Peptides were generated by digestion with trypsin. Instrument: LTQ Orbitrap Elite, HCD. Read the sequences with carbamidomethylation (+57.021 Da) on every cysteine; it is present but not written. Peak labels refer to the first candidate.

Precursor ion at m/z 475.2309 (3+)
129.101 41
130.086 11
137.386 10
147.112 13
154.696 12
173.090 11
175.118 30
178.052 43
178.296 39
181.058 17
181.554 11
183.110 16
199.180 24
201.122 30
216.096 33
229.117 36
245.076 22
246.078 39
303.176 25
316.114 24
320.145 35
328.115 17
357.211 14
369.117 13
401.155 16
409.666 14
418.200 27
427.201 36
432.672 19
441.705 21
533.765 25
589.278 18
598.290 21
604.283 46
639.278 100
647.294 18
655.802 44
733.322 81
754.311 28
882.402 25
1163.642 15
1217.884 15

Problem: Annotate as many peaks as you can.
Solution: 175.118 -> y1+ | 427.201 -> y3+ | 639.278 -> y5+ | 320.145 -> y5++ | 754.311 -> y6+ | 882.402 -> y7+ | 441.705 -> y7++ | 533.765 -> y9++ | 598.290 -> y10++ | 655.802 -> y11++ | 229.117 -> b2+ | 589.278 -> y10-H2O++ | 647.294 -> y11-NH3++ | 201.122 -> a2+ | 245.076 -> DE internal | 316.114 -> DEA internal | 328.115 -> DPD internal | 357.211 -> LKD internal

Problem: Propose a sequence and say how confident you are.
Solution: LDEALKDPDHDR
Assignment confidence: 99%

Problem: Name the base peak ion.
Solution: The ion y5+ gives the peak at m/z 639.278; it corresponds to the last 5 residues (PDHDR), charge 1+.